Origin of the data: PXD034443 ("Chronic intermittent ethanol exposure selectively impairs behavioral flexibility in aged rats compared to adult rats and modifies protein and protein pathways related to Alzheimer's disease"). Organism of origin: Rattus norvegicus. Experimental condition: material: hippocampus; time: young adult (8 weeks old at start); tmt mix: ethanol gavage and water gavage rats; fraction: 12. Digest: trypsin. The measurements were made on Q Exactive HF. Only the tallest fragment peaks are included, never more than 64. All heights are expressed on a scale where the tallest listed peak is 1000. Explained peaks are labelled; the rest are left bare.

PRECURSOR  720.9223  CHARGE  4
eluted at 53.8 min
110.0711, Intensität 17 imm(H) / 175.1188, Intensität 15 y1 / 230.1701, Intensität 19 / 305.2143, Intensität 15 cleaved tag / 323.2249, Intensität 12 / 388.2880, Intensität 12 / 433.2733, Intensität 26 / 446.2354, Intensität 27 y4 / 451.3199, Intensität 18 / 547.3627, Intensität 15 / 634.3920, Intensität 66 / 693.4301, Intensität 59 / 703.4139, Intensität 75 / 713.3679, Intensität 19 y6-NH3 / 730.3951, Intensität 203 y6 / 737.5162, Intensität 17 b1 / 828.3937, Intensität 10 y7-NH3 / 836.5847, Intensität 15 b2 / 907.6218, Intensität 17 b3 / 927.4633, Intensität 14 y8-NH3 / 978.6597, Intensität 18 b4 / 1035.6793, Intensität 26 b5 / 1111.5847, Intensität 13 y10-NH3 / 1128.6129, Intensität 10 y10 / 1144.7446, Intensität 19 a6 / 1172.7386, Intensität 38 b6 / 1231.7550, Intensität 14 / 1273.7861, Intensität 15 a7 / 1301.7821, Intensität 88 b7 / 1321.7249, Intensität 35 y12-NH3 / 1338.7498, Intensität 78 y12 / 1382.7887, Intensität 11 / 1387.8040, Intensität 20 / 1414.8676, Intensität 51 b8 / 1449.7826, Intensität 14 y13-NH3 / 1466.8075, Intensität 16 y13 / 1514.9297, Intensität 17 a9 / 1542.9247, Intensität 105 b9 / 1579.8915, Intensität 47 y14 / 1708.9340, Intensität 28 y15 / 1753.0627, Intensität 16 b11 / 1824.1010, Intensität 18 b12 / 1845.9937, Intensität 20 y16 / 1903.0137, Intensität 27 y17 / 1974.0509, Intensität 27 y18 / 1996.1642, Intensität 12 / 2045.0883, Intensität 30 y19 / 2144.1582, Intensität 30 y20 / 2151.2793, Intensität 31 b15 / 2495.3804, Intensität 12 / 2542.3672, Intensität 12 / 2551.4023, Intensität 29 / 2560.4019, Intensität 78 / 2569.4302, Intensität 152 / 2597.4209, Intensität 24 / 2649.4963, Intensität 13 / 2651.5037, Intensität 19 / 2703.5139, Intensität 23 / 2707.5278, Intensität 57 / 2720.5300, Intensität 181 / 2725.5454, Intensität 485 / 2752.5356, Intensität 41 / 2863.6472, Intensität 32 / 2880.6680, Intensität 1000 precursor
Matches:
1. [TMTpro]-K[TMTpro]VAAGHELQPLAIVDQRPSSR: almost certain
Molecular formula: C114[13C]14H216N34[15N]4O36
Intensity explained: 59%
Cleavages seen: 14 of 20
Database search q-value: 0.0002
Precursor neutral mass: 2879.660 Da